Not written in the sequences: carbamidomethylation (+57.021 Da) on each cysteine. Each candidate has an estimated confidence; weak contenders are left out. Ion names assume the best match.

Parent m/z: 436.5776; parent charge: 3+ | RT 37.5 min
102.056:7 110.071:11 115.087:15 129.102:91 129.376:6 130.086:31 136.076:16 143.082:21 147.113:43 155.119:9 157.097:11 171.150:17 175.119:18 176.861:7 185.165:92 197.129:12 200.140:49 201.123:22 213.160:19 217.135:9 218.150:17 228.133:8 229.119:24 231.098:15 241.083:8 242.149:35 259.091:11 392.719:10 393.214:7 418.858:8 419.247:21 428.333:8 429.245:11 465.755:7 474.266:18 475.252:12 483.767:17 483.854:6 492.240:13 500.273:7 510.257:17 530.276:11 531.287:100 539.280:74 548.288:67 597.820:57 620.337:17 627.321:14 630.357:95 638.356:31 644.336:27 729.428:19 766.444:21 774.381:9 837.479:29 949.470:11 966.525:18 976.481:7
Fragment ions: 147.113: y1, 218.150: y2, 510.257: y4, 638.356: y5, 766.444: y6, 837.479: y7, 419.247: y7^2, 966.525: y8, 483.767: y8^2, 548.288: y9^2, 597.820: y10^2, 213.160: b2, 129.102: y1-H2O, 130.086: y1-NH3, 200.140: y2-H2O, 201.123: y2-NH3, 620.337: y5-H2O, 475.252: y8-NH3^2, 539.280: y9-H2O^2, 185.165: a2, 229.119: int VE, 231.098: int EE-CO, 241.083: int EE-H2O, 259.091: int EE, 102.056: immonium E, 136.076: immonium Y
Ranking:
  LVEEAKKEYAK	confident
PTMs: none | Calculated mass: 1306.7133 Da | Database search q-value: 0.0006 | Measured neutral mass: 1306.711 Da | Residues whose order the peaks leave open: E8-Y9

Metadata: The sample originates from Saccharomyces cerevisiae. Mitochondria solubilised in digitonin for blue-native PAGE slices, or in Laemmli buffer for SDS-PAGE sections; in-gel tryptic digestion; nano-LC C18 reversed phase; Orbitrap Exploris 480, positive mode, data-dependent HCD MS/MS, label-free. Sample conditions: material: mitochondria. Peptides were produced with trypsin as the protease. Source instrument: Orbitrap Exploris 480.